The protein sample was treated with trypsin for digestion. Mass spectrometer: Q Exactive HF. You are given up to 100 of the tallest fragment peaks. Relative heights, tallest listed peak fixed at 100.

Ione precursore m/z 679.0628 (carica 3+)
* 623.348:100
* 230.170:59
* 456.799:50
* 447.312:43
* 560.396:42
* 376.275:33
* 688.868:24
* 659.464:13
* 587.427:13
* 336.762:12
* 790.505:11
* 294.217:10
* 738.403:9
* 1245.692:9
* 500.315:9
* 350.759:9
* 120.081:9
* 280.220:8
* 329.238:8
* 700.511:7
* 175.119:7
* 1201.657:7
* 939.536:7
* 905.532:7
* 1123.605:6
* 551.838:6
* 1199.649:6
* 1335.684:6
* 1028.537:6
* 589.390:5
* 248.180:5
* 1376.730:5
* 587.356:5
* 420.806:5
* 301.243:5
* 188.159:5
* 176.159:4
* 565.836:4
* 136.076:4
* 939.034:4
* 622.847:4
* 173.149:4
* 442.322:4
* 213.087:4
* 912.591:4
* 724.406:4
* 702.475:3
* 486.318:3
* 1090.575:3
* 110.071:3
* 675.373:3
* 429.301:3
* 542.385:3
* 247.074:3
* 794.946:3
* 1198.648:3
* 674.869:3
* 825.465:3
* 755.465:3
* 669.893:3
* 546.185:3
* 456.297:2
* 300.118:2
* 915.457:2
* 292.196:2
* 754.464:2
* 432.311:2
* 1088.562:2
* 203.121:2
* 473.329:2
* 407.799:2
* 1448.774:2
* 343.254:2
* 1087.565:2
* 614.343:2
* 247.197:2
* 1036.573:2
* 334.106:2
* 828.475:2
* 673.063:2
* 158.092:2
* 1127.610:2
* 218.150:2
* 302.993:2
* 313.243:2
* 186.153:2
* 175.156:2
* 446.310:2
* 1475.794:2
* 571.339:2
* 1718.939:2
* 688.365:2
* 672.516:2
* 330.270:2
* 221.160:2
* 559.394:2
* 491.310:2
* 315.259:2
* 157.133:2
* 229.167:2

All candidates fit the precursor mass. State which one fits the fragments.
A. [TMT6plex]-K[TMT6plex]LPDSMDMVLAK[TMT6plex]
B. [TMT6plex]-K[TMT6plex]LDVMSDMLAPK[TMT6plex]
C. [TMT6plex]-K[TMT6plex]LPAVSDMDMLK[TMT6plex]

Chosen: A ([TMT6plex]-K[TMT6plex]LPDSMDMVLAK[TMT6plex]). b and y ions matched: 25 for A, 8 for B and 7 for C.

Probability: 99%
Interpreted peaks: 213.087 (PD internal), 230.170 (intact tag), 247.074 (MD internal), 294.217 (b1^2), 300.118 (PDS internal), 334.106 (DSM internal), 350.759 (b2^2), 376.275 (y1), 429.301 (y2-H2O), 447.312 (y2), 456.799 (b4^2), 491.310 (b5-H2O^2), 500.315 (b5^2), 542.385 (y3-H2O), 546.185 (PDSMD internal), 560.396 (y3), 565.836 (b6^2), 587.427 (b1), 614.343 (b7-H2O^2), 623.348 (b7^2), 659.464 (y4), 672.516 (a2), 673.063 (p-H2O^3), 688.868 (b8^2), 700.511 (b2), 738.403 (b9^2), 790.505 (y5), 794.946 (b10^2), 905.532 (y6), 912.591 (b4), 1036.573 (y7), 1123.605 (y8), 1245.692 (b7), 1335.684 (y10), 1376.730 (b8), 1448.774 (y11), 1475.794 (b9)